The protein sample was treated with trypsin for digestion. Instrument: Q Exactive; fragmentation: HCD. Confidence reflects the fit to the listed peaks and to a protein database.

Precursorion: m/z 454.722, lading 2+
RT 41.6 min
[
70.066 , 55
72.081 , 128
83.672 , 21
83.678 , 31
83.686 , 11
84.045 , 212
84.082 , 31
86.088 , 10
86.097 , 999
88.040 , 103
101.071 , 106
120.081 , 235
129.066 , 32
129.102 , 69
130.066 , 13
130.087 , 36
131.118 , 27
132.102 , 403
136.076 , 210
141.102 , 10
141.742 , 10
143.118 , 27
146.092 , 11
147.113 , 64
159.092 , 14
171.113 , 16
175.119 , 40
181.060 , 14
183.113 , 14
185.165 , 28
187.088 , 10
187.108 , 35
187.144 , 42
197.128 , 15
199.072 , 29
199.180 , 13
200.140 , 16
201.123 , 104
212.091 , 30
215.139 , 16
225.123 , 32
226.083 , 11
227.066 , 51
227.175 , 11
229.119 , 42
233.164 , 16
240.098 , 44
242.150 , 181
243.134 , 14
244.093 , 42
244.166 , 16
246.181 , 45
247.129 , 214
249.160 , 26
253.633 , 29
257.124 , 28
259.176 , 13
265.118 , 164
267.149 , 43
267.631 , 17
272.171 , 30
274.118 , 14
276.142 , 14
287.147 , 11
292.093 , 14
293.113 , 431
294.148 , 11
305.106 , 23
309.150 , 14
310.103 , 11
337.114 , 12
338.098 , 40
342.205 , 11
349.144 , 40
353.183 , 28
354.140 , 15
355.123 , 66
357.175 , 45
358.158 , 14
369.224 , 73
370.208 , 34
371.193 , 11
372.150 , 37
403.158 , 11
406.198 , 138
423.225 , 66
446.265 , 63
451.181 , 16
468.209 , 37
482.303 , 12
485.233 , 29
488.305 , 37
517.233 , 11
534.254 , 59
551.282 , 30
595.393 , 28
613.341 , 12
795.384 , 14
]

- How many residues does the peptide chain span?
  Peptide length = 7 residues.

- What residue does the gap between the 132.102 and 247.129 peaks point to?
  The observed gap, 115.027, agrees with the residue mass of aspartate (D), 115.027.

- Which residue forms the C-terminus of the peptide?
  L/I = leucine or isoleucine.

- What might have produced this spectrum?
  1) YELQQDL [95%]

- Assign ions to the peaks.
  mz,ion
132.10,y1
247.13,y2
293.11,b2
406.20,b3
534.25,b4
229.12,y2-H2O
357.18,y3-H2O
358.16,y3-NH3
485.23,y4-H2O
517.23,b4-NH3
265.12,a2
215.14,internal-EL-CO
225.12,internal-EL-H2O
242.15,internal-LQ
243.13,internal-EL
244.09,internal-QD
257.12,internal-QQ
353.18,internal-ELQ-H2O
370.21,internal-LQQ
371.19,internal-ELQ
372.15,internal-QQD
84.05,immonium E-H2O
86.10,immonium L/I
88.04,immonium D
101.07,immonium Q
136.08,immonium Y

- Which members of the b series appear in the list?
  b2, b3 and b4.